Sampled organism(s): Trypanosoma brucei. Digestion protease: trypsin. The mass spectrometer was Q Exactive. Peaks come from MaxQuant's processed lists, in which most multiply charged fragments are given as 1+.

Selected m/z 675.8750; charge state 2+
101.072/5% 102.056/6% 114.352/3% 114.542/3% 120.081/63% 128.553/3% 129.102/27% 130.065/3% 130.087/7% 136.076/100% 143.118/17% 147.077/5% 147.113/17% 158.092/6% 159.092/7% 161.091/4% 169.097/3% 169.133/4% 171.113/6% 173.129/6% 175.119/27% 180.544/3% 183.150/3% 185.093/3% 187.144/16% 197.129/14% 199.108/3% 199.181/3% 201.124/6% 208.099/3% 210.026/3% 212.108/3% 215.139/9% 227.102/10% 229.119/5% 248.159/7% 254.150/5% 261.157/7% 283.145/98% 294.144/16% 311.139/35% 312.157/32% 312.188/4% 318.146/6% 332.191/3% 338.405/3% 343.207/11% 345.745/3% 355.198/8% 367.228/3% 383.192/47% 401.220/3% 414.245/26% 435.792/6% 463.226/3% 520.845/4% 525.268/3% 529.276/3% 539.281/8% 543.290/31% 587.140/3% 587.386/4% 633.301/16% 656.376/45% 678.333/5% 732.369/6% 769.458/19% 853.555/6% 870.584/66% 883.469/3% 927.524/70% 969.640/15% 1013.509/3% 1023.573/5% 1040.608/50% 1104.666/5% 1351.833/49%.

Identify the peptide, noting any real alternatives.
YFLGTLIEAPAR - 99%

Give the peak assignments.
175.119 y1; 343.207 y3; 414.245 y4; 543.290 y5; 656.376 y6; 769.458 y7; 927.524 y9; 1040.608 y10; 311.139 b2; 158.092 y1-NH3; 1023.573 y10-NH3; 283.145 a2; 143.118 int(LG-CO); 169.097 int(AP); 171.113 int(LG); 187.144 int(TL-CO); 197.129 int(TL-H2O); 215.139 int(TL); 261.157 int(FL); 102.056 imm(E); 120.081 imm(F); 136.076 imm(Y)

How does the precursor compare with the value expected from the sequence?
Compared with the calculated m/z (675.8744), the error amounts to +0.8 ppm.

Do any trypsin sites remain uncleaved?
No missed sites.